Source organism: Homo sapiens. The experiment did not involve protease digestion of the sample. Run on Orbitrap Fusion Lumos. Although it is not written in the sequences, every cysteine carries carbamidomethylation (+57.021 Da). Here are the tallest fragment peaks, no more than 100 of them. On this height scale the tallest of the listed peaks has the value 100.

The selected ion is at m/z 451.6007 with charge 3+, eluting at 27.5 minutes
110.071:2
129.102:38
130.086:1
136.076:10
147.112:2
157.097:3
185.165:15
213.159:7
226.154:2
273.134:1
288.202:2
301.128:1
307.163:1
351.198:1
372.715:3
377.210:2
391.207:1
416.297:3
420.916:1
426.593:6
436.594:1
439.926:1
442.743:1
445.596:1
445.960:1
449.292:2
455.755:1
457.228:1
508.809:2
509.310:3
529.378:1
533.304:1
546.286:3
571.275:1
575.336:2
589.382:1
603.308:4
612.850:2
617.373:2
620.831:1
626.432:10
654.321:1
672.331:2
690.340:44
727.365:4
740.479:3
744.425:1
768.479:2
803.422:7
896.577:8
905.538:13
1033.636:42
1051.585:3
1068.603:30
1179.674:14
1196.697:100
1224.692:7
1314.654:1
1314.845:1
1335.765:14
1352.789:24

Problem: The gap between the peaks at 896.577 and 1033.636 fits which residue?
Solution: A residue mass of 137.059, that of histidine (H), matches the observed gap of 137.059.

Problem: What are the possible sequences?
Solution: GVYHRNPLIRK
Confidence: very high, 99%

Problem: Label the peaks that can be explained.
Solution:
y9 1196.697
y8 1033.636
a2 129.102
parent 1352.789
y9-NH3 1179.674
y5 626.432
Y immonium 136.076
y7 896.577
b6 727.365
y3 416.297
b2 157.097
y6 740.479
H immonium 110.071
y1 147.112
y8-NH3++ 508.809
y4 529.378
int(YH-CO) 273.134
b5++ 307.163
y1-NH3 130.086
int(YHR) 457.228
parent-H2O+++ 445.596
int(YH) 301.128
int(YHRN) 571.275